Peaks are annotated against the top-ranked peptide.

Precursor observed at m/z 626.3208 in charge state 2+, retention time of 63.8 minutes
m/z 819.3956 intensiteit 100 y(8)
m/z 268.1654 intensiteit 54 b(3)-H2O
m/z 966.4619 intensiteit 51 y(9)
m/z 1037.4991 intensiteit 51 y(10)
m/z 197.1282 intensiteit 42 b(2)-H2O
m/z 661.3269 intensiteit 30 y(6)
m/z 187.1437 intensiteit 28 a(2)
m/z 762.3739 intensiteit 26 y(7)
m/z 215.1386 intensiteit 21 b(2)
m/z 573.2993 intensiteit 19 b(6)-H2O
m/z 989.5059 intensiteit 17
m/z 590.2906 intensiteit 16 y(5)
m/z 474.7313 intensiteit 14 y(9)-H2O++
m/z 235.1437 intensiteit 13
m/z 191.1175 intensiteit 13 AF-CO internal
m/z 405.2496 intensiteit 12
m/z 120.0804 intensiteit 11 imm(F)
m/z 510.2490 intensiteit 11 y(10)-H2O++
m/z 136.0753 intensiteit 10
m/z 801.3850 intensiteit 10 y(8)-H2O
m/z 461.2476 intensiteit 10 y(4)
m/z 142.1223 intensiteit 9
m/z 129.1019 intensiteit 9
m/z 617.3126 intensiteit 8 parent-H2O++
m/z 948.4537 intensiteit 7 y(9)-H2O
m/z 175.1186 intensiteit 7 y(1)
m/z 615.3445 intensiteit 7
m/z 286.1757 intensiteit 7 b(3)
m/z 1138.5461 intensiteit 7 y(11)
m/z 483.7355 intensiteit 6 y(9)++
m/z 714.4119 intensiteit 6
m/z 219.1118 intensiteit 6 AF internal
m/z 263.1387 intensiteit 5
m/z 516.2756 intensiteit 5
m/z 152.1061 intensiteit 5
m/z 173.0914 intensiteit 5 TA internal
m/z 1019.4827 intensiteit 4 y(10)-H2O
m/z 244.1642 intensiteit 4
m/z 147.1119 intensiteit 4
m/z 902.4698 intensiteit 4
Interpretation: LTAFGTAENTAR (prob. 0.99)
Mods: none | Monoisotopic mass: 1250.6255 Da | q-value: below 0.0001 | Neutral mass: 1250.627 Da | Residues the ladder does not order: N9-A11

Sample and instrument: The sample: material: cell lysate; treatment: vehicle (DMSO); time: 4 h. The digest was prepared with trypsin. Instrument | Orbitrap Fusion.